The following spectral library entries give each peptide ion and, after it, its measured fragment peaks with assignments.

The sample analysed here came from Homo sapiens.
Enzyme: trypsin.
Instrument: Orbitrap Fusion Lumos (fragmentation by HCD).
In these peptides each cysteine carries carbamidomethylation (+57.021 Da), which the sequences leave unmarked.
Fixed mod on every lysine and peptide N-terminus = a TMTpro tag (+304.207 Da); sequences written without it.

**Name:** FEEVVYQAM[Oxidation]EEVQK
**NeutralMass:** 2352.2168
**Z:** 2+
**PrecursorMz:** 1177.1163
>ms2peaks
{136.076, 3%} "immonium Y" / {138.055, 4%} / {178.400, 4%} /
{178.403, 17%} / {178.410, 100%} / {178.416, 4%} /
{204.086, 3%} / {230.170, 10%} / {233.180, 4%} /
{305.214, 10%} "tag ion" / {388.288, 5%} / {419.257, 6%} /
{424.288, 3%} "a1" / {451.320, 33%} "y1" / {452.283, 11%} "b1" /
{455.242, 3%} / {532.342, 5%} / {562.352, 4%} "y2-NH3" /
{579.379, 19%} "y2" / {581.326, 11%} "b2" / {614.383, 10%} /
{647.344, 7%} / {678.447, 13%} "y3" / {682.374, 4%} "a3" /
{710.368, 25%} "b3" / {742.442, 7%} / {781.442, 8%} "a4" /
{807.490, 6%} "y4" / {809.437, 34%} "b4" / {810.397, 4%} /
{880.511, 3%} "a5" / {908.505, 37%} "b5" / {909.476, 10%} /
{912.549, 6%} / {936.533, 7%} "y5" / {1008.543, 14%} /
{1019.569, 7%} "y6-CH4SO" / {1041.588, 3%} / {1043.575, 3%} "a6" /
{1044.577, 3%} "a6 isotope" / {1071.568, 19%} "b6" / {1090.606, 13%} "y7-CH4SO" /
{1121.627, 8%} / {1136.612, 5%} / {1145.121, 10%} "p-CH4SO 2+" /
{1145.620, 47%} / {1154.608, 6%} "y7" / {1199.627, 13%} "b7" /
{1218.668, 4%} "y8-CH4SO" / {1270.665, 8%} "b8" / {1271.667, 11%} "b8 isotope" /
{1283.661, 3%} / {1354.706, 4%} / {1381.728, 10%} "y9-CH4SO" /
{1382.732, 10%} "y9-CH4SO isotope" / {1445.727, 5%} "y9" / {1480.800, 4%} "y10-CH4SO" /
{1481.802, 6%} "y10-CH4SO isotope" / {1545.799, 3%} / {1611.788, 3%} "b11-CH4SO" /
{1612.792, 4%} "b11-CH4SO isotope" / {1711.858, 3%} / {1775.859, 3%} /
{1821.647, 3%}
END
Conf.: very high

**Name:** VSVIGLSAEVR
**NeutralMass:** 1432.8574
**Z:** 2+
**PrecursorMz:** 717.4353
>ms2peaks
{142.082, 3%} / {158.092, 3%} "y1-NH3" / {175.114, 3%} /
{175.119, 25%} "y1" / {178.405, 89%} / {178.412, 50%} /
{230.170, 12%} / {233.181, 5%} / {257.161, 5%} "y2-NH3" /
{274.187, 42%} "y2" / {305.215, 10%} "tag ion" / {376.289, 12%} "a1" /
{380.748, 4%} / {404.284, 31%} "b1" / {437.291, 4%} /
{457.240, 3%} "y4-NH3" / {471.801, 5%} / {491.280, 7%} /
{491.316, 12%} "b2" / {507.321, 3%} / {544.273, 3%} "y5-NH3" /
{545.340, 3%} / {561.300, 6%} "y5" / {572.372, 3%} "b3-H2O" /
{590.385, 20%} "b3" / {604.364, 25%} / {674.385, 3%} "y6" /
{689.453, 5%} / {694.418, 3%} / {703.469, 14%} "b4" /
{708.432, 6%} "p-H2O 2+" / {731.406, 11%} "y7" / {760.490, 18%} "b5" /
{844.490, 12%} "y8" / {873.574, 10%} "b6" / {890.480, 3%} /
{929.643, 4%} / {943.560, 5%} "y9" / {960.606, 7%} "b7" /
{1013.633, 5%} "b8-H2O" / {1030.591, 44%} "y10" / {1129.658, 6%} /
{1132.686, 3%} "a9" / {1160.687, 18%} "b9" / {1201.695, 8%} /
{1204.701, 13%} / {1254.715, 3%} / {1255.710, 8%} /
{1258.708, 5%} / {1259.734, 6%} / {1260.722, 5%} /
{1261.726, 10%} / {1271.732, 13%} / {1272.730, 65%} /
{1273.730, 86%} / {1276.741, 47%} / {1277.744, 73%} /
{1278.749, 100%} / {1300.725, 4%} / {1302.733, 3%} /
{1303.730, 4%} / {1304.738, 4%} / {1305.736, 6%} /
{1307.745, 4%}
END
Conf.: very high

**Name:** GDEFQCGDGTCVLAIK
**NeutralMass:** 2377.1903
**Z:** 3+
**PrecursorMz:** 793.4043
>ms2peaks
{120.081, 9%} "immonium F" / {149.457, 6%} / {149.469, 7%} /
{149.480, 7%} / {149.487, 7%} / {149.491, 11%} /
{149.495, 8%} / {149.499, 6%} / {149.503, 12%} /
{149.507, 8%} / {149.510, 8%} / {149.514, 18%} /
{149.518, 17%} / {149.521, 18%} / {149.525, 34%} /
{149.529, 34%} / {149.533, 20%} / {149.537, 57%} /
{149.541, 100%} / {149.545, 100%} / {149.549, 54%} /
{149.553, 23%} / {149.557, 36%} / {149.561, 35%} /
{149.565, 19%} / {149.568, 19%} / {149.572, 18%} /
{149.576, 8%} / {149.579, 9%} / {149.583, 12%} /
{149.587, 7%} / {149.591, 9%} / {149.595, 10%} /
{149.599, 6%} / {149.602, 6%} / {149.606, 8%} /
{149.617, 7%} / {149.629, 7%} / {178.393, 6%} /
{178.401, 15%} / {178.410, 83%} / {230.170, 9%} /
{305.214, 7%} "tag ion" / {333.086, 9%} / {451.320, 69%} "y1" /
{492.758, 7%} / {521.268, 21%} / {542.789, 8%} /
{556.786, 20%} / {564.405, 34%} "y2" / {606.305, 14%} "b3" /
{616.323, 6%} / {630.321, 10%} / {635.442, 31%} "y3" /
{732.421, 7%} / {737.386, 6%} / {740.476, 9%} /
{748.526, 17%} "y4" / {753.374, 20%} "b4" / {881.432, 31%} "b5" /
{1041.464, 8%} "b6" / {1042.466, 11%} / {1213.509, 7%} "b8" /
{1214.511, 9%} "b8 isotope"
END
Conf.: very high